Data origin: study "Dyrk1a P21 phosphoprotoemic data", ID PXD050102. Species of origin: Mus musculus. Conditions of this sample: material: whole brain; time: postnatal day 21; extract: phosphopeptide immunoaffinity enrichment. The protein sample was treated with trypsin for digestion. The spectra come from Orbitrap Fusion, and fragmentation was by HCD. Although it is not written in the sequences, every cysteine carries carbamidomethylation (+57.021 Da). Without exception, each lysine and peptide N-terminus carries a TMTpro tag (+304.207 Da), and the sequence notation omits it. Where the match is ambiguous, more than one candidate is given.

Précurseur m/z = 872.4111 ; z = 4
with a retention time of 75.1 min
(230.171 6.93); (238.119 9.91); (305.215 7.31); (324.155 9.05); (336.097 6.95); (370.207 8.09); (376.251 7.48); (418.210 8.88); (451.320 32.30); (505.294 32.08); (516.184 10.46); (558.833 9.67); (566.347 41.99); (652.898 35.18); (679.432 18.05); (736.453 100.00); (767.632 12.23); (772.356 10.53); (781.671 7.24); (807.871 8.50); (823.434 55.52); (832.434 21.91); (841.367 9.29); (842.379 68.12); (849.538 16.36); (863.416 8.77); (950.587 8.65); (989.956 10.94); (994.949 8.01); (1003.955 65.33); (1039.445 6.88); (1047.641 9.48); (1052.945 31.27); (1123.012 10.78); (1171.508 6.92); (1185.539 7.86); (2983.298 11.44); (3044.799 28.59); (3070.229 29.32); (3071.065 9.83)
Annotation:
736.453	y4
842.379	b13-H3PO4++
1003.955	b16-H3PO4++
566.347	y2
451.320	y1
505.294	b2
1052.945	b16++
679.432	y3
849.538	y5
772.356	b11++
558.833	y8-H3PO4++
1047.641	y7
324.155	int PPE
950.587	y6
807.871	b12++
370.207	b4++
1185.539	b8
376.251	b1
305.215	tag ion
336.097	int AS(ph)P
1171.508	b19-H3PO4++
Candidates:
#1 AEPHSEDDSRDAS(ph)PPEPAS(ph)PTIGLDK: 99%
Modified residues: phosphorylation on S13 and phosphorylation on S19
Precursor error: +7.6 ppm
Matched intensity: 63%
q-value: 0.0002
Source protein: Sterile alpha motif domain-containing protein 14 (Samd14, Q8K070)
Location: 161-186
Residues the ladder does not order: P3-H4, S5-D8, S9-D11, S13-E16, P17-S19